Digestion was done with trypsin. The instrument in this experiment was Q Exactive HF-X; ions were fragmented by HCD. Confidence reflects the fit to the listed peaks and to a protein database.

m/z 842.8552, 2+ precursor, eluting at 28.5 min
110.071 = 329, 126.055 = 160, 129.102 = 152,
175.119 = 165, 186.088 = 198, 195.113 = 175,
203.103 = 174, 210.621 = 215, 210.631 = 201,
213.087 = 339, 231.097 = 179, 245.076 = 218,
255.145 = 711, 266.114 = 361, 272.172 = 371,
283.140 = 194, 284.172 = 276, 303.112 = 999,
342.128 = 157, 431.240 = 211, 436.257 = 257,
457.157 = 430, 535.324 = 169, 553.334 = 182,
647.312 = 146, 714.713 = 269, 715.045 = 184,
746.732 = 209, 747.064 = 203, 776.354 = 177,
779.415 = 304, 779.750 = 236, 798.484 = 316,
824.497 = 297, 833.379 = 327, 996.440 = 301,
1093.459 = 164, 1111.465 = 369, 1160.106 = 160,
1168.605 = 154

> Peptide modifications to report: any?
The answer is no.

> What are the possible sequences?
ETEDVDYGETDFHK (confidence 99%)

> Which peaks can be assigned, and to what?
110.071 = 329 [immonium H], 126.055 = 160 [?], 129.102 = 152 [y1-H2O],
175.119 = 165 [?], 186.088 = 198 [?], 195.113 = 175 [?],
203.103 = 174 [a2], 210.621 = 215 [?], 210.631 = 201 [?],
213.087 = 339 [b2-H2O], 231.097 = 179 [b2], 245.076 = 218 [?],
255.145 = 711 [?], 266.114 = 361 [?], 272.172 = 371 [?],
283.140 = 194 [?], 284.172 = 276 [y2], 303.112 = 999 [?],
342.128 = 157 [b3-H2O], 431.240 = 211 [y3], 436.257 = 257 [?],
457.157 = 430 [b4-H2O], 535.324 = 169 [?], 553.334 = 182 [?],
647.312 = 146 [y5], 714.713 = 269 [?], 715.045 = 184 [?],
746.732 = 209 [?], 747.064 = 203 [?], 776.354 = 177 [y6],
779.415 = 304 [?], 779.750 = 236 [?], 798.484 = 316 [?],
824.497 = 297 [?], 833.379 = 327 [y7], 996.440 = 301 [y8],
1093.459 = 164 [y9-H2O], 1111.465 = 369 [y9], 1160.106 = 160 [?],
1168.605 = 154 [?]

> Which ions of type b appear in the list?
b2.

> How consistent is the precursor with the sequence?
The calculated m/z equals 842.8523; accordingly, the error equals +3.5 ppm.

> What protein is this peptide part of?
Transmembrane protein 40 (TMEM40, Q8WWA1), residues 19 to 32.